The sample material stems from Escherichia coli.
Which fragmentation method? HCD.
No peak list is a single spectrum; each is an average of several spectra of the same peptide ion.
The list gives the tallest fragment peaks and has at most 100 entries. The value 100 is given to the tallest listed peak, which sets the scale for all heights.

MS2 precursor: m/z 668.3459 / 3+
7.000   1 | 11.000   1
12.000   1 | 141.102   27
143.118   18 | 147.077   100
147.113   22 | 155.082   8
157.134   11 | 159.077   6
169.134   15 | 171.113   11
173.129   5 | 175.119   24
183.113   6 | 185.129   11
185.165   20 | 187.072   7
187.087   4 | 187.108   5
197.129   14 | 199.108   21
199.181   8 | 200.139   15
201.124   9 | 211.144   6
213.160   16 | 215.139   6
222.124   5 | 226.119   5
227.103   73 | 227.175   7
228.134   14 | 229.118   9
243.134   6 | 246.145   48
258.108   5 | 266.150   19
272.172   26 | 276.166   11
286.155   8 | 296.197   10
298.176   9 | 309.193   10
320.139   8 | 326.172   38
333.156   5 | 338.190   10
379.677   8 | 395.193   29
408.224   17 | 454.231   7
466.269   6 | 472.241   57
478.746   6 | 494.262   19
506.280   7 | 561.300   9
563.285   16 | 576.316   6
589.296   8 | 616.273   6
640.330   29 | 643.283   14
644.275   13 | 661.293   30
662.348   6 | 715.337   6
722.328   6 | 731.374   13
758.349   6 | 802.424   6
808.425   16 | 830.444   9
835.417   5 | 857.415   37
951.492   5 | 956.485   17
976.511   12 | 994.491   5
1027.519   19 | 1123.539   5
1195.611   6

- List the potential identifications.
  1. FGQGEAAPVVAPAPAPAPEVQ: very high, 99%

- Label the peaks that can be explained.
  147.077 -> y(1) | 187.087 -> b(2)-H2O | 228.134 -> y(2)-H2O | 229.118 -> y(2)-NH3 | 246.145 -> y(2) | 258.108 -> int GEA | 266.150 -> int PAP | 296.197 -> int PVV | 326.172 -> int PEV | 333.156 -> b(3) | 395.193 -> int PAPE | 454.231 -> y(4)-H2O | 472.241 -> y(4) | 494.262 -> int PAPEV | 563.285 -> int PAPAPE | 640.330 -> y(6) | 643.283 -> b(7)-H2O | 661.293 -> b(7) | 662.348 -> prec-H2O 3+ | 758.349 -> b(8) | 808.425 -> y(8) | 857.415 -> b(9) | 956.485 -> b(10) | 976.511 -> y(10) | 1027.519 -> b(11) | 1195.611 -> b(13)

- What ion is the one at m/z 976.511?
  The signal at m/z 976.511 is annotated y(10): the last 10 residues (PAPAPAPEVQ), charge 1+.